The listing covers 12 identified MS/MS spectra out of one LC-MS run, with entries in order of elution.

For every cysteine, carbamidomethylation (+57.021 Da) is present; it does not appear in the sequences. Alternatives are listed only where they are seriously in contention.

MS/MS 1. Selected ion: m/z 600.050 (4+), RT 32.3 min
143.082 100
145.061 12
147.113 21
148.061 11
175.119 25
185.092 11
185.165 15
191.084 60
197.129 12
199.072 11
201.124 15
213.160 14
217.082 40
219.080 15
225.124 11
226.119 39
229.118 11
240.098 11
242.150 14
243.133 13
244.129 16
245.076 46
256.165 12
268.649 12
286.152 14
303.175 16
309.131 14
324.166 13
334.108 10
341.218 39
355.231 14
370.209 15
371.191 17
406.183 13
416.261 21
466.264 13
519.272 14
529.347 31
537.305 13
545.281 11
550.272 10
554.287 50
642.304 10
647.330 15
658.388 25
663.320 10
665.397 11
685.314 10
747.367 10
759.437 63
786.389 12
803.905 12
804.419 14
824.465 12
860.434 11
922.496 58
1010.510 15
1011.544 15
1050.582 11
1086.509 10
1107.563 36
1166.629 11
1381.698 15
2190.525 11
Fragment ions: b2+ 145.061, y1+ 175.119, y2-NH3+ 286.152, y2+ 303.175, internal NGH 309.131, internal LLQ 355.231, internal PNGH 406.183, y3+ 416.261, y4+ 529.347, b11-H2O++ 550.272, y5+ 658.388, b7+ 663.320, internal PQTDDK 685.314, y6+ 759.437, y13++ 803.905, y7+ 922.496, y8+ 1050.582, y11+ 1381.698
Candidate: SGPNGHLQPQTDDKYTELLQR
Match confidence: almost certain, 99%

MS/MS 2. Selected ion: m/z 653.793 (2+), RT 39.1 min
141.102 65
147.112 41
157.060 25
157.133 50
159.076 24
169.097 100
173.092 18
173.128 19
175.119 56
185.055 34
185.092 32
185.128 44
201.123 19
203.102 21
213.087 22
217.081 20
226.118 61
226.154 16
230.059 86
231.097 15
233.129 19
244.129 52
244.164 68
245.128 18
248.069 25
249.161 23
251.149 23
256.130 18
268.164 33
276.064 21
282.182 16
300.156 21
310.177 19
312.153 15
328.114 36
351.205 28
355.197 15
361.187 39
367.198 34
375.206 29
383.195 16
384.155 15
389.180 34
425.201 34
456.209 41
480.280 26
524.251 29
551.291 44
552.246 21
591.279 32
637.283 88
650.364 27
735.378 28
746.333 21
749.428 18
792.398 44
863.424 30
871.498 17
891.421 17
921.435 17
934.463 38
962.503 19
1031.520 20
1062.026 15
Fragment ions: y1+ 147.112, a2+ 248.069, b2+ 276.064, y2+ 310.177, y3+ 367.198, y4+ 480.280, y7+ 863.424, y8+ 934.463, y9+ 1031.520
Candidate: CDPAGYYIGYK
Match confidence: highly likely, 90%

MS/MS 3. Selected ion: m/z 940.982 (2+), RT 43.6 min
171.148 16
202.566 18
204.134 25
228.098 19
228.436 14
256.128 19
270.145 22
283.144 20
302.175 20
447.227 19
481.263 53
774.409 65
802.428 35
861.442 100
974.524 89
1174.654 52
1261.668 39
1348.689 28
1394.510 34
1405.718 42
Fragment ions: b3-H2O+ 270.145, y7+ 774.409, y8+ 861.442, y9+ 974.524, y11+ 1174.654, y12+ 1261.668, y13+ 1348.689, y14+ 1405.718
Candidate: SSLTSGSSSIISPINTSSR
Match confidence: highly likely, 90%

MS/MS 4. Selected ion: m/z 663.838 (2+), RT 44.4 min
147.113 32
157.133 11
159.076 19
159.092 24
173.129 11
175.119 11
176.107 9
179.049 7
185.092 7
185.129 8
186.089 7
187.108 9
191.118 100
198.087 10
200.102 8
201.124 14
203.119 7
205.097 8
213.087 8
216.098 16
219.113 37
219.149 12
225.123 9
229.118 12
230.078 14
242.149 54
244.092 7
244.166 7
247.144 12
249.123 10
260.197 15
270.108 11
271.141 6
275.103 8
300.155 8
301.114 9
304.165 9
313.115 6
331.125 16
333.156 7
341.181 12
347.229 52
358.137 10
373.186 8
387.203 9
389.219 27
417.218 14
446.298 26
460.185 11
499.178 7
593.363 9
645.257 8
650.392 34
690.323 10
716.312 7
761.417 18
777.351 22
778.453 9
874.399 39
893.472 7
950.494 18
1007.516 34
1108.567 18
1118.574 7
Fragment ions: y1+ 147.113, internal TG 159.076, internal SL-CO 173.129, internal QG 186.089, internal VS 187.108, a2+ 191.118, internal TGG-H2O 198.087, internal SL 201.124, internal GF 205.097, internal TGG 216.098, b2+ 219.113, internal FV-CO 219.149, internal GGD 230.078, internal DQ 244.092, internal FV 247.144, internal FT 249.123, y2+ 260.197, internal GDQ 301.114, internal GFV 304.165, internal TGGD 331.125, internal QGF 333.156, y3+ 347.229, internal GGDQ 358.137, y4+ 446.298, y5+ 593.363, y6+ 650.392, y7-NH3+ 761.417, y7+ 778.453, y8+ 893.472, y9+ 950.494, y10+ 1007.516, y11+ 1108.567
Candidate: AFTGGDQGFVSLK
Match confidence: almost certain, 99%

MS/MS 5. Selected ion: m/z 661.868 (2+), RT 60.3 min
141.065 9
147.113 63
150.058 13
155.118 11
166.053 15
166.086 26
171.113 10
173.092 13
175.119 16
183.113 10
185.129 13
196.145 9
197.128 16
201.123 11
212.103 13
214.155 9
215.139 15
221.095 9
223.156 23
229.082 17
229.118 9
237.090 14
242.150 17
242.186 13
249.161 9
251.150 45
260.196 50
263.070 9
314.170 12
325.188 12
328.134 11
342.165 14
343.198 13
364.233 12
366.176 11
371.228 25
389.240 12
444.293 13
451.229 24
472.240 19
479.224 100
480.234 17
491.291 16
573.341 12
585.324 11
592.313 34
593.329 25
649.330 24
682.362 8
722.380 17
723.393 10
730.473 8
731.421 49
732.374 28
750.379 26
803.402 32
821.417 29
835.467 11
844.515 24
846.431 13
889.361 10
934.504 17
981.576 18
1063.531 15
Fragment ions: y1+ 147.113, internal LG 171.113, internal TA 173.092, internal AI 185.129, internal DL-CO 201.123, internal LH-CO 223.156, b2+ 229.082, internal DL 229.118, y2-H2O+ 242.186, internal LH 251.150, y2+ 260.196, a3+ 314.170, b3+ 342.165, internal LGTA 343.198, internal LHL 364.233, internal DLH 366.176, y3-H2O+ 371.228, y3+ 389.240, a4+ 451.229, b4+ 479.224, y9++ 491.291, b5+ 592.313, b6+ 649.330, a7+ 722.380, y7+ 731.421, b7-H2O+ 732.374, b7+ 750.379, b8-H2O+ 803.402, b8+ 821.417, y8+ 844.515, b9+ 934.504, y9+ 981.576, b10+ 1063.531
Candidate: [+42.0106]-ADLHLGTAIELK
Match confidence: almost certain, 99%

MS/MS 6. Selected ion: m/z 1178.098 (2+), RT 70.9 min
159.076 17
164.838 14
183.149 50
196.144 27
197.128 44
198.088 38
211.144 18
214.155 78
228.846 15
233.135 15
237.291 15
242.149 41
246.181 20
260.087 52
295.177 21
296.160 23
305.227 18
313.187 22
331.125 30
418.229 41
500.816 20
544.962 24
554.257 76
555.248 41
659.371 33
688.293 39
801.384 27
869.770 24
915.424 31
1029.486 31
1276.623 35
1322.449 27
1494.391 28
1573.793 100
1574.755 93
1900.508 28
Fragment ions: internal AS 159.076, internal PI-CO 183.149, internal PI 211.144, a2+ 214.155, b2+ 242.149, y2+ 246.181, internal SGD 260.087, b3-H2O+ 295.177, b3-NH3+ 296.160, b3+ 313.187, internal ASGD 331.125, y4+ 418.229, b6-H2O+ 554.257, b6-NH3+ 555.248, y6+ 659.371, internal PSLTCE 688.293, y11+ 1276.623, y14+ 1573.793
Candidate: QIASGDPIPSLTCELNLQGDVK
Match confidence: highly likely, 90%

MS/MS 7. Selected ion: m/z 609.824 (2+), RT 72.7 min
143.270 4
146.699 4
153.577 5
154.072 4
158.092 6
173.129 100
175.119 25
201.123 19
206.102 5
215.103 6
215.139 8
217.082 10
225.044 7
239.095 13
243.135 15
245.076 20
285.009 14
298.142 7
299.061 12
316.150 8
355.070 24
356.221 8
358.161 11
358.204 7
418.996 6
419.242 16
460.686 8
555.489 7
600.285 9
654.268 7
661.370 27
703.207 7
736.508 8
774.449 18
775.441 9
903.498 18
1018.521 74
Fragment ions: y1-NH3+ 158.092, a2+ 173.129, y1+ 175.119, b2+ 201.123, internal VD 215.103, internal EI-CO 215.139, internal DE-CO 217.082, internal EI 243.135, internal DE 245.076, b3-H2O+ 298.142, b3+ 316.150, internal EIL 356.221, internal DEI 358.161, y3+ 419.242, y5+ 661.370, y6+ 774.449, y7+ 903.498, y8+ 1018.521
Candidate: TVDEILELMR
Match confidence: almost certain, 99%

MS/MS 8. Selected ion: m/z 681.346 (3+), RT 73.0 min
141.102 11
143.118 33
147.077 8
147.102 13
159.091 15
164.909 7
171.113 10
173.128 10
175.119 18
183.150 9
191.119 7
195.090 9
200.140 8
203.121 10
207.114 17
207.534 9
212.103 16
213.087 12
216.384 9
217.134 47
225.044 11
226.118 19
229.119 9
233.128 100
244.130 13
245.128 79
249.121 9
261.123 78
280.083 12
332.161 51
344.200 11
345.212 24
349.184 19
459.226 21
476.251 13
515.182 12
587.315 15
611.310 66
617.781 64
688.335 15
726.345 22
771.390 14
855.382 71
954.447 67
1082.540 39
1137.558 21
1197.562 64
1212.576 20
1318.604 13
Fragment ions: a2+ 143.118, b2+ 171.113, y1+ 175.119, internal VE 229.119, internal PY-CO 233.128, internal DK 244.130, y2-NH3+ 245.128, internal PY 261.123, y3-NH3+ 332.161, y3+ 349.184, internal PFVDK 587.315, y5+ 611.310, y6+ 726.345, y7+ 855.382, y8+ 954.447, y9+ 1082.540, y10+ 1197.562
Candidate: GIPYAPFVDKVEDYVSSR
Match confidence: almost certain, 99%

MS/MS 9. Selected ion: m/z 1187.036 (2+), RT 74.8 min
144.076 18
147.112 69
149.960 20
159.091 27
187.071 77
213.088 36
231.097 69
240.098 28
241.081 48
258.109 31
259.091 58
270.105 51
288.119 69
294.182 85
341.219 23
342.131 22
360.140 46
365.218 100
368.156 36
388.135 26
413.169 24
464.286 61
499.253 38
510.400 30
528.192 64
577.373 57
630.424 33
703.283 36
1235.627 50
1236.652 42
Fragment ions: y1+ 147.112, imm W 159.091, b2+ 187.071, internal ET-H2O 213.088, internal ET 231.097, internal EQ-H2O 240.098, internal EE-H2O 241.081, internal EQ 258.109, internal EE 259.091, b3-H2O+ 270.105, b3+ 288.119, y2+ 294.182, internal QLV 341.219, internal ETE-H2O 342.131, internal ETE 360.140, y3+ 365.218, internal EEE 388.135, y4+ 464.286, internal LEQQ 499.253, b5-H2O+ 528.192, y5+ 577.373
Candidate: GETEEEYNWCLEQQLVAFK
Match confidence: highly likely, 90%

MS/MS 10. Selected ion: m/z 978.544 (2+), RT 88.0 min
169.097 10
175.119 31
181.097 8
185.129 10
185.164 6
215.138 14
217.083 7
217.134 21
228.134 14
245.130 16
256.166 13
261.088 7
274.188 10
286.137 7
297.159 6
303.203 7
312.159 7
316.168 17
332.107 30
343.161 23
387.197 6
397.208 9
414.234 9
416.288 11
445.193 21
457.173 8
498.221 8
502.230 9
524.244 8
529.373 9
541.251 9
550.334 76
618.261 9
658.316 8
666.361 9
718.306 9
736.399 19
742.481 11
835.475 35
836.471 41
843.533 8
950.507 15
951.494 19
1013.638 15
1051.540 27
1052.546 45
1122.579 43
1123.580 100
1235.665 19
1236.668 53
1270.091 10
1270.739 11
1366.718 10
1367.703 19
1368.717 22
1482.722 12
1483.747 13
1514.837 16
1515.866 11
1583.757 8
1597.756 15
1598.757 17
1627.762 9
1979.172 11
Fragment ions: b3+ 228.134, y3+ 303.203, b4+ 343.161, y4+ 416.288, y5+ 529.373, y8+ 742.481, y9+ 843.533, y11+ 1013.638, y14+ 1270.739
Candidate: GGLDVPFAADGLTGGVLLGVK
Match confidence: highly likely, 90%
Probable co-eluting peptide: AALTDDMLATDVADYLVR (2+), giving y1+ 175.119, b3+ 256.166, y2+ 274.188, y4+ 550.334, b7+ 718.306, y6+ 736.399, y9+ 1051.540, y10+ 1122.579, y11+ 1235.665

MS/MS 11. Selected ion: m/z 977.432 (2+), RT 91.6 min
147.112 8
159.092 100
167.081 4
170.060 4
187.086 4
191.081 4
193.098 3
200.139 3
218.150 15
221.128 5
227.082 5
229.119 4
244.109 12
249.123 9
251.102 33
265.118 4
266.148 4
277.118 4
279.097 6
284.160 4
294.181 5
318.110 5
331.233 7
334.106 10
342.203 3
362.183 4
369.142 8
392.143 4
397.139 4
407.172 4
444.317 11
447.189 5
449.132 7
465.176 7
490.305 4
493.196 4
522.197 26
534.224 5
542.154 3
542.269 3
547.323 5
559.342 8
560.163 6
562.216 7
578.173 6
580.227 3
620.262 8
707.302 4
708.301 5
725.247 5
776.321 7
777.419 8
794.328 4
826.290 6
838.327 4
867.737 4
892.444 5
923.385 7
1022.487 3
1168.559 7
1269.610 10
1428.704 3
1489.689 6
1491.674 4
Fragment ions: y1+ 147.112, imm W 159.092, y2-H2O+ 200.139, y2+ 218.150, internal TF-CO 221.128, internal DL 229.119, internal WG 244.109, internal TF 249.123, a2+ 251.102, internal YT 265.118, internal FE 277.118, b2+ 279.097, y3+ 331.233, internal DSM 334.106, internal DLI 342.203, internal FED 392.143, internal YWG 407.172, y4+ 444.317, internal SMDL 447.189, internal DSMD 449.132, b3+ 465.176, b4+ 522.197, y5+ 559.342, y7+ 777.419, y8+ 892.444, y10+ 1168.559, y11+ 1269.610, y13+ 1489.689
Candidate: DYWGYTFEDSMDLIAK
Match confidence: almost certain, 99%

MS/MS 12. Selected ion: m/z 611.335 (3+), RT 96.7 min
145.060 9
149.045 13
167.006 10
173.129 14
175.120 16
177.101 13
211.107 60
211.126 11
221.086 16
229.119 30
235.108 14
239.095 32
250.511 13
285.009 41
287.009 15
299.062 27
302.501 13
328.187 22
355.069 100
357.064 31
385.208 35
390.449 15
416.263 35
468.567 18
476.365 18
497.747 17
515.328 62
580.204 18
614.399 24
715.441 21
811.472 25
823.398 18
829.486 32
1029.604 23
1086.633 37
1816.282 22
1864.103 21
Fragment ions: internal GS 145.060, y1+ 175.120, b2-H2O+ 211.107, b2+ 229.119, b3+ 328.187, b4+ 385.208, y4+ 416.263, y5+ 515.328, y6+ 614.399, y7+ 715.441, y8-H2O+ 811.472, y8+ 829.486, y10+ 1029.604, y11+ 1086.633
Candidate: [+42.0106]-SVVGVDFGSLNTVVAVAR
Match confidence: almost certain, 99%

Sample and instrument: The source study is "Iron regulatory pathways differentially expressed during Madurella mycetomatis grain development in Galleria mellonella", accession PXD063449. The biological material was derived from Madurella mycetomatis. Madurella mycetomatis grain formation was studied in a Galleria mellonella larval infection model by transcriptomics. The sample: strain: MM55; material: mycelia; treatment: iron limitation; time: 7 days; medium: iron-deplete yeast nitrogen base with glucose and glutamine, pH 6.5; extract: SDS lysate, FASP tryptic digest. Peptides were generated by digestion with trypsin. Peptides were fragmented with HCD and the spectra were recorded on Q Exactive.